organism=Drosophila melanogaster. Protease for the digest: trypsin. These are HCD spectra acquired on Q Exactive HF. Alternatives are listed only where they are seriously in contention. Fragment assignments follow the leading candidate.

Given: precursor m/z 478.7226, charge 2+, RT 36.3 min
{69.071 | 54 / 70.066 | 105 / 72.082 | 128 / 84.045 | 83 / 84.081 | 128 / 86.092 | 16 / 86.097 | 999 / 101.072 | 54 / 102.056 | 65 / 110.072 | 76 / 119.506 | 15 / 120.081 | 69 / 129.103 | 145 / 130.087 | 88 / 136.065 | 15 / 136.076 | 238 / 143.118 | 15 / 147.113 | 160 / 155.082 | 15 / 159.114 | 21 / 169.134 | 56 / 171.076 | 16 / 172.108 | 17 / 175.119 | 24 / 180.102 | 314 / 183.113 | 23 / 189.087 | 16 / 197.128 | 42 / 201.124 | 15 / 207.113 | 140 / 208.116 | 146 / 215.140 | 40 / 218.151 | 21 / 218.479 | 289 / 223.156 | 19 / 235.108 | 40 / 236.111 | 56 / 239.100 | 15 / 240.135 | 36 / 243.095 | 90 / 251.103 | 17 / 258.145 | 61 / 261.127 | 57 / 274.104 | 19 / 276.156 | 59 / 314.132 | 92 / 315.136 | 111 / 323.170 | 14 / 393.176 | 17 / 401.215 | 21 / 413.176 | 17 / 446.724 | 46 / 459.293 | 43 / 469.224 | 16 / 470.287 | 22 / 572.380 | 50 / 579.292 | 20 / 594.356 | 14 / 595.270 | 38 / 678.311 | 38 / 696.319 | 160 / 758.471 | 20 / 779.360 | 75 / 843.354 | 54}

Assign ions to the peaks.
147.113: y(1)+ | 276.156: y(2)+ | 595.270: y(5)+ | 696.319: y(6)+ | 843.354: y(7)+ | 261.127: b(2)+ | 129.103: y(1)-H2O+ | 130.087: y(1)-NH3+ | 258.145: y(2)-H2O+ | 678.311: y(6)-H2O+ | 779.360: y(7)-CH4SO+ | 413.176: y(7)-H2O++ | 197.128: b(2)-CH4SO+ | 446.724: prec-CH4SO++ | 274.104: internal-TDG | 84.045: immonium E-H2O | 84.081: immonium K-NH3 | 86.097: immonium L/I | 102.056: immonium E | 120.081: immonium F

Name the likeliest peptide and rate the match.
IM(+15.99)TDGFEK, 99%

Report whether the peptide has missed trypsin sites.
None were missed.